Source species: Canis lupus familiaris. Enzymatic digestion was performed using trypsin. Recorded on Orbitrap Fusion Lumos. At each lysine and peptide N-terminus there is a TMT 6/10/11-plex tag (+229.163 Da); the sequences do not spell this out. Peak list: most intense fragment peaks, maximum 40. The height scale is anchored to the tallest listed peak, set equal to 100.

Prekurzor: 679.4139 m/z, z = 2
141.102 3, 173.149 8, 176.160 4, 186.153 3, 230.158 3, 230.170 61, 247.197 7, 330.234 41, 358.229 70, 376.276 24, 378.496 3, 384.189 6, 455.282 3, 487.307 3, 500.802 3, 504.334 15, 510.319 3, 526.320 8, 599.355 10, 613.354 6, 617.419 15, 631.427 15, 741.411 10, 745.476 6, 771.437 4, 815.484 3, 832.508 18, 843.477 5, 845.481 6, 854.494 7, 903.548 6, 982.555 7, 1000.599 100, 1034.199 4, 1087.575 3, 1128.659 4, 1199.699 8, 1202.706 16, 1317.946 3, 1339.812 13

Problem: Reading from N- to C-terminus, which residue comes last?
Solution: The residue is lysine (K).

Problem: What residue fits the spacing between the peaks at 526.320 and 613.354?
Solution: The observed gap, 87.034, agrees with the residue mass of serine (S), 87.032.

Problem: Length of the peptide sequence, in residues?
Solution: The peptide is 8 residues long.

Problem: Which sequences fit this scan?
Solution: {"QPASQLQK": "very strong, 99%"}

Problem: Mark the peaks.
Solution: 1000.60: y7, 358.23: b1, 230.17: tag ion, 330.23: a1, 376.28: y1, 832.51: y5, 504.33: y2, 617.42: y3, 741.41: b5, 526.32: b3, 854.49: b6, 982.56: b7, 903.55: y6, 745.48: y4, 384.19: int. PASQ, 613.35: b4, 487.31: y2-NH3, 455.28: b2, 500.80: y7^2+, 815.48: y5-NH3

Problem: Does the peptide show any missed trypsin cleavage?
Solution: There are none.

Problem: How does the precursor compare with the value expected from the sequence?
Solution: Against the calculated m/z of 679.4138, the error is +0.1 ppm.

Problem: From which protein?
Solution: MICOS complex subunit MIC60 (IMMT, A0A8C0ML82), residues 123 to 130.